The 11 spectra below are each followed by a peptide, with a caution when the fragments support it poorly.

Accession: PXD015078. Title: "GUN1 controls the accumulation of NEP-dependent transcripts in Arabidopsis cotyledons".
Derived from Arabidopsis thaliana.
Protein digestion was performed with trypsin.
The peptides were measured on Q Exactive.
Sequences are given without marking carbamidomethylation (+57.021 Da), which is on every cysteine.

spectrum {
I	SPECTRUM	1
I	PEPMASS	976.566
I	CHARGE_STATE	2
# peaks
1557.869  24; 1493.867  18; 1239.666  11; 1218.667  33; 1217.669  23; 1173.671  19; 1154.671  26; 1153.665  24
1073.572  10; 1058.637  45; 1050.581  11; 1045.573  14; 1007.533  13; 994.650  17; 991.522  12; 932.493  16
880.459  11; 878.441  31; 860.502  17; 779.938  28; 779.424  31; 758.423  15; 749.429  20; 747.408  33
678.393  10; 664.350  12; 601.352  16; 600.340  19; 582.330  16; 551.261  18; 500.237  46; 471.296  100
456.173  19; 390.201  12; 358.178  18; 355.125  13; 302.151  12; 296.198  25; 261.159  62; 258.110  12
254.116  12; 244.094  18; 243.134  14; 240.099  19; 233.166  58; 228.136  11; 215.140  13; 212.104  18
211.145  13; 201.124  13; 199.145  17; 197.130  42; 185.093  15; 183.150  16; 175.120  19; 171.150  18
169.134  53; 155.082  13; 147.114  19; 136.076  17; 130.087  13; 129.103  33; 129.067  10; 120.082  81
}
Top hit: VVPVPSSIDPIVAASIM(ox)LK, 90%
Marked peaks: 1058.64 y10 | 129.10 y1-H2O | 296.20 b3 | 1557.87 y15 | 749.43 y7 | 147.11 y1 | 1173.67 y11 | 171.15 a2 | 1493.87 y15-CH4SO | 199.15 b2 | 130.09 y1-NH3 | 678.39 y6

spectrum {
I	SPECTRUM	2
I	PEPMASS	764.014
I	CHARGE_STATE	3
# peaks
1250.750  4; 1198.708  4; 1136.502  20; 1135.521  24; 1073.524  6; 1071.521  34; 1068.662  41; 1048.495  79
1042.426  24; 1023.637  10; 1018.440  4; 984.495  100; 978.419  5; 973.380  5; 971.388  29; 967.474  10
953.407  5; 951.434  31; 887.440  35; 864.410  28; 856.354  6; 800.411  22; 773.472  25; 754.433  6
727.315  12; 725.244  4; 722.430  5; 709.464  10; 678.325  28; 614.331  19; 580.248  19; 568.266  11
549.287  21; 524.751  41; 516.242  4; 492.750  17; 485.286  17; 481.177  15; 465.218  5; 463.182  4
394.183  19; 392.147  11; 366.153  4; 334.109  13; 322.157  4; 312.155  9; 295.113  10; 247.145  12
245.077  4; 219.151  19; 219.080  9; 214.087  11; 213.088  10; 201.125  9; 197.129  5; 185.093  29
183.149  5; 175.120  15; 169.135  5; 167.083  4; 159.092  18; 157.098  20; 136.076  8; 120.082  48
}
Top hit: VFM(ox)ADFEDALSPSWENLM(ox)R, 99%
Marked peaks: 984.50 y8-CH4SO | 1048.50 y8 | 120.08 F immonium | 524.75 y8++ | 887.44 y7-CH4SO | 1071.52 y9-CH4SO | 951.43 y7 | 185.09 internal SP | 971.39 b8 | 678.33 y5 | 864.41 y6 | 1135.52 y9 | 1042.43 b9 | 800.41 y6-CH4SO | 549.29 y4 | 157.10 internal SP-CO | 580.25 b5 | 394.18 b3 | 219.15 a2 | 614.33 y5-CH4SO | 159.09 W immonium | 492.75 y8-CH4SO++ | 485.29 y4-CH4SO | 175.12 y1 | 481.18 internal FM(ox)AD | 334.11 internal M(ox)AD | 727.32 b6 | 247.15 b2 | 568.27 y9++ | 392.15 internal DFE | 295.11 internal FM(ox) | 219.08 internal M(ox)A | 201.13 internal LS | 856.35 b7 | 465.22 b4 | 366.15 internal FM(ox)A | 245.08 internal ED | 463.18 internal ADFE | 516.24 y8-NH3++ | 167.08 internal SP-H2O | 322.16 y2

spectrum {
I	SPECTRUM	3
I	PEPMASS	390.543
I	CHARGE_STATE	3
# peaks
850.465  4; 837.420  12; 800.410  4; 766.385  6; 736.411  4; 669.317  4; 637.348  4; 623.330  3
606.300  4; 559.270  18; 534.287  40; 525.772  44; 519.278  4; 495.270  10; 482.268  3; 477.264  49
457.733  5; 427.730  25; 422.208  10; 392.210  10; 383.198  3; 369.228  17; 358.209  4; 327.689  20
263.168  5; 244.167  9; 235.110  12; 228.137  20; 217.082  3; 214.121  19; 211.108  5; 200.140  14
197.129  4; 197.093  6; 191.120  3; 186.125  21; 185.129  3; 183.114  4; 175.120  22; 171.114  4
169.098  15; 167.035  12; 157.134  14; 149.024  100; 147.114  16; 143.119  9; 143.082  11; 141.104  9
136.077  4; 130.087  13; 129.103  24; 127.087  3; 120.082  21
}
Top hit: AALNLQHGAM(ox)K, 90%
Marked peaks: 129.10 y1-H2O | 559.27 y5 | 147.11 y1 | 130.09 y1-NH3 | 143.08 b2 | 495.27 y5-CH4SO | 422.21 y4 | 457.73 y8++ | 358.21 y4-CH4SO | 800.41 y7 | 736.41 y7-CH4SO | 623.33 y6-CH4SO

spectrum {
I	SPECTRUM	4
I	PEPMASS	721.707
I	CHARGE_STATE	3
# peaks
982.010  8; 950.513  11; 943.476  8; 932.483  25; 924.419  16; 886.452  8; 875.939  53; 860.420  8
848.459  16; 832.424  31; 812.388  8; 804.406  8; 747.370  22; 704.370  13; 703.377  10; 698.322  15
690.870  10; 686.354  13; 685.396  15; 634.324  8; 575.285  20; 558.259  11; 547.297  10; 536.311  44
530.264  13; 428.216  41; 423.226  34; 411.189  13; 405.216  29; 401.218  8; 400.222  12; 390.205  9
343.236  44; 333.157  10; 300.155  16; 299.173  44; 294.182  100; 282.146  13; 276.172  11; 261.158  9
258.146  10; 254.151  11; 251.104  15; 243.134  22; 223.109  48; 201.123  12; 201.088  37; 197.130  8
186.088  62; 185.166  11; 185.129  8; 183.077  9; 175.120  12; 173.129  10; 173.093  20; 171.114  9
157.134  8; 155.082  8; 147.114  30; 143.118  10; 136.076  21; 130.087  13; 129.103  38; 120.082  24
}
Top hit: EAVLSGIALEDDKREEFNK, 90%
Marked peaks: 875.94 y15++ | 129.10 y1-H2O | 201.09 b2 | 832.42 y14++ | 147.11 y1 | 932.48 y16++ | 120.08 F immonium | 747.37 y12++ | 173.09 a2 | 300.16 b3 | 130.09 y1-NH3 | 282.15 b3-H2O | 950.51 y7 | 258.15 internal LSG | 261.16 y2 | 183.08 b2-H2O | 804.41 y6-H2O | 943.48 b17-NH3++ | 982.01 y17++

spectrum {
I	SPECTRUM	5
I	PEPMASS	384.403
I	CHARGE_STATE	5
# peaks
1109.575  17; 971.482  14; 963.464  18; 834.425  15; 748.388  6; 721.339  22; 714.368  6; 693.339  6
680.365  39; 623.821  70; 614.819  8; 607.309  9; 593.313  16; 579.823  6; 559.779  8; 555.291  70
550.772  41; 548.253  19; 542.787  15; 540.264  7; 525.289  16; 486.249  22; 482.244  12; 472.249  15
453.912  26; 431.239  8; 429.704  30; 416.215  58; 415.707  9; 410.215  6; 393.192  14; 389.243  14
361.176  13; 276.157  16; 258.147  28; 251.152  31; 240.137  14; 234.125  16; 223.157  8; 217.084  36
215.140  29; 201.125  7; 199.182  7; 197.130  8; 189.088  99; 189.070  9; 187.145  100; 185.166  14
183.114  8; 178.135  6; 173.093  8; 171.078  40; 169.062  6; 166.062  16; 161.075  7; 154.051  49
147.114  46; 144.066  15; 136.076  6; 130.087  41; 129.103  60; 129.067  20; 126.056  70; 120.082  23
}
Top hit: SEGATILHGGSRPEHLEK, 90%
Marked peaks: 189.09 a2 | 623.82 y11++ | 555.29 y10++ | 129.10 y1-H2O | 416.22 y11+++ | 147.11 y1 | 130.09 y1-NH3 | 680.37 y12++ | 217.08 b2 | 258.15 y2-H2O | 453.91 y12+++ | 1109.58 y10 | 525.29 y14+++ | 276.16 y2 | 389.24 y3 | 614.82 y11-H2O++

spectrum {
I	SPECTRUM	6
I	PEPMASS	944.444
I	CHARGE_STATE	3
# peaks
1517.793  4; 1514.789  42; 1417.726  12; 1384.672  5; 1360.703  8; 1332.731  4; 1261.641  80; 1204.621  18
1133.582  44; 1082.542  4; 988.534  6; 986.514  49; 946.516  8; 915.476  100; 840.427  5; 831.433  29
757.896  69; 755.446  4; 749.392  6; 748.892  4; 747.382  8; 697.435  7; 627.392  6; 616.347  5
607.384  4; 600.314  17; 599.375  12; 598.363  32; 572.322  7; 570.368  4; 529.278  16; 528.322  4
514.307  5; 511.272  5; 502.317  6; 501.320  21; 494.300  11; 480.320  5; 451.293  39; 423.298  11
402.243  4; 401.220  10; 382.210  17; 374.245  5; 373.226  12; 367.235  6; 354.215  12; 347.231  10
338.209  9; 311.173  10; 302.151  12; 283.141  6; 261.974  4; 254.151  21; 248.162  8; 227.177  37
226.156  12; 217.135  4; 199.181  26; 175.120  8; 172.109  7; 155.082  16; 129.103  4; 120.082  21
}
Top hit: NAECTPQDAFSILGENMIFASGSPFK, 60%; or anything else, 40%
Marked peaks: 120.08 F immonium | 373.23 y3-H2O | 840.43 y8 | 1384.67 y13 | 129.10 y1-H2O

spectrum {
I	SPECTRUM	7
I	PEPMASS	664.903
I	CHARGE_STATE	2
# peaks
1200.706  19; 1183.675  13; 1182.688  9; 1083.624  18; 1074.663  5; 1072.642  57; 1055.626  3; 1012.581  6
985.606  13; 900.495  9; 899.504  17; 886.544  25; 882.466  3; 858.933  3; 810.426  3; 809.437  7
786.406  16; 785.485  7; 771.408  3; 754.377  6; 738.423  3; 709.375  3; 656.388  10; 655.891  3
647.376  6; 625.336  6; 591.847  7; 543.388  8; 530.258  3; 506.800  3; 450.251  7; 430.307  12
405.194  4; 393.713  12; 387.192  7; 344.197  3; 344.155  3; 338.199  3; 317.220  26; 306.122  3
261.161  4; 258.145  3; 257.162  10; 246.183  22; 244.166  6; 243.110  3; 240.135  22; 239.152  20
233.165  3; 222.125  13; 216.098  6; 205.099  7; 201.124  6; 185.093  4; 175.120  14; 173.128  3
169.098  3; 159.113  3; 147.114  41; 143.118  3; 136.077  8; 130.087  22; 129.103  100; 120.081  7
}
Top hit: KQSVTNQLLAVK, 99%
Marked peaks: 129.10 y1-H2O | 1072.64 y10 | 147.11 y1 | 317.22 y3 | 886.54 y8 | 130.09 y1-NH3 | 240.14 b2-NH3 | 246.18 y2 | 239.15 b2-H2O | 1200.71 y11 | 1083.62 b10 | 899.50 b8 | 786.41 b7 | 1183.68 y11-NH3 | 985.61 y9 | 430.31 y4 | 393.71 b7++ | 257.16 b2 | 656.39 precursor-NH3++ | 1182.69 b11 | 543.39 y5 | 591.85 b11++ | 450.25 b8++ | 785.49 y7 | 216.10 internal QS | 1012.58 b9 | 201.12 internal VT | 882.47 b8-NH3 | 1055.63 y10-NH3 | 655.89 precursor-H2O++ | 506.80 b9++ | 173.13 internal VT-CO | 344.20 b3 | 243.11 internal NQ

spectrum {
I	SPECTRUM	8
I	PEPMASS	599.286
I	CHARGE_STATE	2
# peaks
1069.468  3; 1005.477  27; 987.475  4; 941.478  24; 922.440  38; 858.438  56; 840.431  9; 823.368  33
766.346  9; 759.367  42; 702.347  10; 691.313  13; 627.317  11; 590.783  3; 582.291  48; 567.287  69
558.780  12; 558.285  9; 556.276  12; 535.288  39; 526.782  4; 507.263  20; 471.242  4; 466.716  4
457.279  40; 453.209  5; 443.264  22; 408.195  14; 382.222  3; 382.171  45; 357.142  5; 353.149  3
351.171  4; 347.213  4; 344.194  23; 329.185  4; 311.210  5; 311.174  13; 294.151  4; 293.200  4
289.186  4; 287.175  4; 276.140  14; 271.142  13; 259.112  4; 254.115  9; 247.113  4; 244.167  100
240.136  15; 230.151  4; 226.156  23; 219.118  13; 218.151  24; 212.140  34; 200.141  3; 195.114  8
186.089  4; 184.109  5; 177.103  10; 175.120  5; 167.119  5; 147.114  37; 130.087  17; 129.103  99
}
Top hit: KM(ox)VGGSDVGGM(ox)K, 99%
Marked peaks: 129.10 y1-H2O | 567.29 precursor-CH4SO++ | 858.44 y10-CH4SO | 759.37 y9-CH4SO | 922.44 y10 | 147.11 y1 | 212.14 b2-CH4SO | 823.37 y9 | 1005.48 y11-CH4SO | 344.19 y4-CH4SO | 443.26 y5-CH4SO | 507.26 y5 | 130.09 y1-NH3 | 276.14 b2 | 408.20 y4 | 691.31 b7 | 627.32 b7-CH4SO | 702.35 y8-CH4SO | 840.43 b10-CH4SO | 766.35 y8 | 311.21 b3-CH4SO | 453.21 y10-NH3++ | 230.15 y2-CH4SO | 259.11 b2-NH3 | 351.17 y3 | 347.21 a3 | 294.15 y2 | 287.18 y3-CH4SO | 471.24 b5-H2O | 1069.47 y11

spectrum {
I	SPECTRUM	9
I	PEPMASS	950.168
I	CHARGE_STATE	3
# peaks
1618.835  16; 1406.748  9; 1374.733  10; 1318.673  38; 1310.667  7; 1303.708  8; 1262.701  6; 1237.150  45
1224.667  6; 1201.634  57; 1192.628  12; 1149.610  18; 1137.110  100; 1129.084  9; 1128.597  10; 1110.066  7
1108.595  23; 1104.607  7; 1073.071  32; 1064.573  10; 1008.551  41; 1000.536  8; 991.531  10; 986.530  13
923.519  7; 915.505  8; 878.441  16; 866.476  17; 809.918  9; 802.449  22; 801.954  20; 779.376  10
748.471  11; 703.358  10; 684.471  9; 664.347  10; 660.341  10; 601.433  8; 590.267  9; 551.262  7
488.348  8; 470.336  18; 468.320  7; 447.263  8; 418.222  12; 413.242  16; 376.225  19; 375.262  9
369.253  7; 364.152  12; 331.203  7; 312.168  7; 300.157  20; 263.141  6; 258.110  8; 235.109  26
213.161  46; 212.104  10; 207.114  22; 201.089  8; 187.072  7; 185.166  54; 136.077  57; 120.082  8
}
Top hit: LVYAEGAENGLEFTIVRPFNWIGPR, 90%
Marked peaks: 1137.11 y20++ | 136.08 Y immonium | 1201.63 y21++ | 185.17 a2 | 213.16 b2 | 1237.15 y22++ | 1008.55 y17++ | 1318.67 y23++ | 1073.07 y18++ | 235.11 internal YA | 1108.60 y19++ | 802.45 y13++ M+1 | 207.11 internal YA-CO | 300.16 internal GLE | 801.95 y13++ | 376.23 b3 | 866.48 y14++ | 986.53 y8 | 364.15 internal YAE | 1192.63 y21-H2O++ | 1128.60 y20-NH3++ | 258.11 internal AEG | 120.08 F immonium | 201.09 internal AE | 447.26 b4 | 187.07 internal EG | 312.17 y3-NH3 | 1224.67 y10-NH3 | 263.14 internal VY

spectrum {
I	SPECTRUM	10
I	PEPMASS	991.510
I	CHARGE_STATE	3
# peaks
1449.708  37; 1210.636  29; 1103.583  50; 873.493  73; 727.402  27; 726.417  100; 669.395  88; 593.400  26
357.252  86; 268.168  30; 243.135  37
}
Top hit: LEIELAEVEMPGLVSCVTEFGPSQPLK, 90%
Marked peaks: 726.42 y7 | 669.40 b6 | 357.25 y3 | 873.49 y8 | 1103.58 y10 | 1449.71 y13 | 243.14 b2 | 268.17 internal PGL

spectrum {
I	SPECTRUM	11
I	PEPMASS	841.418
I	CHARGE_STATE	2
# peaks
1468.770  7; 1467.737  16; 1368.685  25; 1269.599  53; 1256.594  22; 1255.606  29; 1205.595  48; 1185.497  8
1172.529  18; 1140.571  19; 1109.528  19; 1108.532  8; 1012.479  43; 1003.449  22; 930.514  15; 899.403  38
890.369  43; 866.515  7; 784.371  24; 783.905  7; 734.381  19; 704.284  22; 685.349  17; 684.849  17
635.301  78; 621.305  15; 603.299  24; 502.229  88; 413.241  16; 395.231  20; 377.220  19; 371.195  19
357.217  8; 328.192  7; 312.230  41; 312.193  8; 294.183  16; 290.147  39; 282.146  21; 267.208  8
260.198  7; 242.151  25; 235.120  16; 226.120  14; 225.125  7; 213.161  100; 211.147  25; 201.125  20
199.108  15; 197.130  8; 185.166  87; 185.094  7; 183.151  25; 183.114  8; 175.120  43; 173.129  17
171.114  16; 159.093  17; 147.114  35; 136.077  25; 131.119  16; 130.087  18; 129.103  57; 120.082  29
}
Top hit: LPTTPPESM(ox)TVSMFK, 65%; or LPTTPPESMTVSM(ox)FK, 25%
Same sequence; the site is what is uncertain.
Marked peaks (best match): 635.30 y11++ | 129.10 y1-H2O | 1269.60 y11 | 1205.60 y11-CH4SO | 147.11 y1 | 120.08 F immonium | 211.15 b2 | 183.15 a2 | 603.30 y11-CH4SO++ | 395.23 b4-H2O | 1172.53 y10 | 130.09 y1-NH3 | 294.18 y2 | 413.24 b4 | 312.19 b3